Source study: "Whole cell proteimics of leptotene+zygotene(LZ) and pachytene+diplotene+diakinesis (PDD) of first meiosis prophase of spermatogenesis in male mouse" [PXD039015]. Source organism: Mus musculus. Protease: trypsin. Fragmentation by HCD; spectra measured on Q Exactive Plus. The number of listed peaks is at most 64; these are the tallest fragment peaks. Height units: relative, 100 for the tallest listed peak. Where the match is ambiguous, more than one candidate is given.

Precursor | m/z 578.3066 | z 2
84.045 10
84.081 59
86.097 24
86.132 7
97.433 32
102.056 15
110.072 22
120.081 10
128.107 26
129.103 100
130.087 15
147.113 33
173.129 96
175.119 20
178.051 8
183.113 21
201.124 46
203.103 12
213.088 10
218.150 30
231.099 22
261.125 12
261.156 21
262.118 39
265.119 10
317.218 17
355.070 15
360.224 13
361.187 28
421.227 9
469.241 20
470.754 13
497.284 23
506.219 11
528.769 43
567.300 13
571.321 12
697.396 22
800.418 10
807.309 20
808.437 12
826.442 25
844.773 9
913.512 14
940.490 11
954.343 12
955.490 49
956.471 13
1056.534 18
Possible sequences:
* VTEETVHVNK (confidence 0.99)
Modified residues: none | Matched intensity: 62% | Observed mass: 1154.599 Da | Residues whose order the peaks leave open: T5-V6
Ion assignments:
84.045 → Imm-E-H2O
84.081 → Imm-K-NH3
102.056 → Imm-E
110.072 → Imm-H
129.103 → y1-H2O
130.087 → y1-NH3
147.113 → y1
173.129 → a2
183.113 → b2-H2O
201.124 → b2
203.103 → internal-TE-CO
213.088 → internal-TE-H2O
231.099 → internal-TE
261.156 → y2
360.224 → y3
469.241 → y8-H2O++
497.284 → y4
528.769 → y9++
697.396 → y6
808.437 → y7-H2O
826.442 → y7
955.490 → y8
1056.534 → y9